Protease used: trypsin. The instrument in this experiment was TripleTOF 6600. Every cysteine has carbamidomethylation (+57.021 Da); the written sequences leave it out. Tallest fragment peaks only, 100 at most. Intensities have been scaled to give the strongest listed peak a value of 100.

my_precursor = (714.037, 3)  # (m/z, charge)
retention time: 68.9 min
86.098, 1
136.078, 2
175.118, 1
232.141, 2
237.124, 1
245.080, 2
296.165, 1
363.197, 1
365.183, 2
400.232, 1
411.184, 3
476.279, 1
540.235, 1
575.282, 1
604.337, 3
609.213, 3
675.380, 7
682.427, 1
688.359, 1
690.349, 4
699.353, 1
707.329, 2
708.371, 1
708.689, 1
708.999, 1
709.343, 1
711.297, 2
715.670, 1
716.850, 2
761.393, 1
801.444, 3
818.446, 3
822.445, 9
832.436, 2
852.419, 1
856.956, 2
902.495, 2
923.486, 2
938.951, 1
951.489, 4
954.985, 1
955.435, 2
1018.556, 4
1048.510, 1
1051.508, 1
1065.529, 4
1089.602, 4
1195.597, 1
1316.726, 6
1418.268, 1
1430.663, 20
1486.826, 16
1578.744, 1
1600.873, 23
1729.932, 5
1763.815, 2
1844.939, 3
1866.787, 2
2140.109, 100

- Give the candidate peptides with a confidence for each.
  (-17.03)-QLADENGINLASIKGTGKDGR [secure, 99%]

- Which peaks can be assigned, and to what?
  86.098: immonium L/I; 175.118: y1; 232.141: y2; 296.165: b3; 411.184: b4; 540.235: b5; 690.349: y7; 708.371: precursor-NH3³⁺; 711.297: b7; 818.446: y8; 856.956: y17-NH3²⁺; 954.985: b19²⁺; 1018.556: y10; 1051.508: b10; 1089.602: y11; 1316.726: y13; 1486.826: y15; 1600.873: y16; 1729.932: y17; 1844.939: y18; 2140.109: precursor